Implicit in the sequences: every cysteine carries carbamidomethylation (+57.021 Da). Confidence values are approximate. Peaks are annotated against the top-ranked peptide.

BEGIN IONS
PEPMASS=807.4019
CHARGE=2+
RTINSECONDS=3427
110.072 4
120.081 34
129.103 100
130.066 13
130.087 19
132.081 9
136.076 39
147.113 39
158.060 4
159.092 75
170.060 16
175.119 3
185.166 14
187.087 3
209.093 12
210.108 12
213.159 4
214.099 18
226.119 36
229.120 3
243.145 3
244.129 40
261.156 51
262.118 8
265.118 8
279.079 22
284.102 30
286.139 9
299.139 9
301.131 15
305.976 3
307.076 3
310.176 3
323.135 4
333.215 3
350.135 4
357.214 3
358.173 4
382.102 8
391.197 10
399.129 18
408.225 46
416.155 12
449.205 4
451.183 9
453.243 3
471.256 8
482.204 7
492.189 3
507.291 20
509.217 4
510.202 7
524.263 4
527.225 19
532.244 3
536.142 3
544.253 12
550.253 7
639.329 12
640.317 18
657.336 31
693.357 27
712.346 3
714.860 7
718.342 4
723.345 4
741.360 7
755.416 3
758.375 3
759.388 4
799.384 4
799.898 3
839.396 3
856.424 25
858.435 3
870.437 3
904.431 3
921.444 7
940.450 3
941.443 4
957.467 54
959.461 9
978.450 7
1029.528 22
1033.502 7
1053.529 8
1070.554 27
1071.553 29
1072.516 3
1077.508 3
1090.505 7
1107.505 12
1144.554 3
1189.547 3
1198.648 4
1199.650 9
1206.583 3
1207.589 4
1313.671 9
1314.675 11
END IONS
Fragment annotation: y1 (147.11); y2 (261.16); y3 (408.23); y4 (507.29); y6 (693.36); y7 (856.42); y8 (957.47); y9 (1070.55); y10 (1198.65); y11 (1313.67); b2 (301.13); b3 (416.16); b4 (544.25); b5 (657.34); b6 (758.38); b7 (921.44); b9 (1107.51); b10 (1206.58); y1-H2O (129.10); y1-NH3 (130.09); y2-H2O (243.15); y2-NH3 (244.13); y3-NH3 (391.20); y7-NH3 (839.40); y8-NH3 (940.45); y9-NH3 (1053.53); b2-NH3 (284.10); b3-NH3 (399.13); b4-NH3 (527.23); b5-H2O (639.33); b5-NH3 (640.32); b6-NH3 (741.36); b7-NH3 (904.43); b10-NH3 (1189.55); internal EV (229.12); internal FN (262.12); internal TY (265.12); internal GEV (286.14); internal YGE (350.14); internal DKI (357.21); internal NDK (358.17); internal YGEV (449.21); internal TYGE (451.18); internal NDKI (471.26); imm F (120.08); imm Y (136.08); imm W (159.09); y9 M+1 (1071.55); b10 M+1 (1207.59); y11 M+1 (1314.68)
Proposed sequence: WNDKITYGEVFNK
Confidence: 99%
Alternative assignments: n/a
Elemental formula: C75H108N18O22; Precursor error: +0.4 ppm; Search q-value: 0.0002; Source protein: Glycine--tRNA ligase alpha subunit (glyQ, Q182B9); Species: Clostridioides difficile; Precursor neutral mass: 1612.789 Da

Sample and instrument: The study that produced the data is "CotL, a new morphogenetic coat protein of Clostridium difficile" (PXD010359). The specimen is from Clostridioides difficile 630. The sample: strain: 630; material: spores; extract: total spore proteins, urea 8 M. The proteins underwent trypsin digestion. Mass spectrometer Q Exactive HF, fragmentation HCD.